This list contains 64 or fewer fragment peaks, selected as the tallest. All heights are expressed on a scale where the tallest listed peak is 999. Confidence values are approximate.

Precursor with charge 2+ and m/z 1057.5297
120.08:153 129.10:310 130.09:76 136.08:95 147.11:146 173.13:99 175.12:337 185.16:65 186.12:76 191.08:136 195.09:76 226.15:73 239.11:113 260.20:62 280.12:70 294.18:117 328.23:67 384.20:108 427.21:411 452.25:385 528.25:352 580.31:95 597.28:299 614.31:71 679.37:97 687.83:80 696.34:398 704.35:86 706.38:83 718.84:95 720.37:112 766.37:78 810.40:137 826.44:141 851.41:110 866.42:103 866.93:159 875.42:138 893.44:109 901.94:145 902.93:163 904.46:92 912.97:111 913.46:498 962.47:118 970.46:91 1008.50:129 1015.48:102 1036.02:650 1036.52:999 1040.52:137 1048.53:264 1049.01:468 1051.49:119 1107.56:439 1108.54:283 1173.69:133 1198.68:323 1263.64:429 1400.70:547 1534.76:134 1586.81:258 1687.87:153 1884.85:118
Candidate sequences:
1) (+43.01)-FVHTSVHGVGHSFVQSAFK	99%
Molecular formula: C97H140N28O26 | Precursor error: -2.1 ppm | Explained intensity: 56% | Bonds covered: 15 of 18 | Source protein: Phosphopentomutase (PGM2, Q96G03) | Protein positions: 250-268 | Protein's organism: Homo sapiens | Order not shown by the fragments: S5-V6, G8-V9, G10-H11
Marked peaks: 120.08 Imm-F, 129.10 y1-H2O, 130.09 y1-NH3, 147.11 y1, 191.08 b1, 195.09 int(HG), 239.11 int(HT), 294.18 y2, 427.21 b3, 452.25 y4, 528.25 b4, 580.31 y5, 597.28 b5-H2O, 679.37 y6, 696.34 b6-H2O, 826.44 y7, 851.41 b7, 866.42 b16-H2O^2, 866.93 b16-H2O^2 13C, 875.42 b16^2, 901.94 b17-H2O^2, 912.97 y17^2, 913.46 y8, 1048.53 precursor-H2O^2, 1049.01 precursor-NH3^2, 1107.56 y10, 1263.64 y12, 1400.70 y13, 1534.76 b14, 1586.81 y15

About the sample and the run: Organism: Homo sapiens. Experimental condition: run type: fraction series; strain: HEK293; material: cells; dose: 1 mg peptide; fraction: 06. Cleaved with trypsin. The method of fragmentation was HCD.